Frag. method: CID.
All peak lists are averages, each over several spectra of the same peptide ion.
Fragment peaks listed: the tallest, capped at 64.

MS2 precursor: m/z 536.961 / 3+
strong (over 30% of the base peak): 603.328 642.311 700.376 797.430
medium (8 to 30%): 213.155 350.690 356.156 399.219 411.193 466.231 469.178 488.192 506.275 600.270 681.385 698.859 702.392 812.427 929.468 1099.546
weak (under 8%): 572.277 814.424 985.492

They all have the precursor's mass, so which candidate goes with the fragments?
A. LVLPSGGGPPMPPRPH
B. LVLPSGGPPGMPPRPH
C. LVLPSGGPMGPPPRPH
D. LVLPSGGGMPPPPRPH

Option: D; peptide: LVLPSGGGMPPPPRPH.

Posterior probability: 0.99
Peak annotations: 213.155 -> b2, 350.690 -> y6^2, 356.156 -> int. PSGGG, 399.219 -> y7^2, 466.231 -> y14^3, 506.275 -> y4, 603.328 -> y5, 642.311 -> y13^2, 681.385 -> b8, 698.859 -> y14^2, 700.376 -> y6, 797.430 -> y7, 812.427 -> b9, 985.492 -> y9, 1099.546 -> y11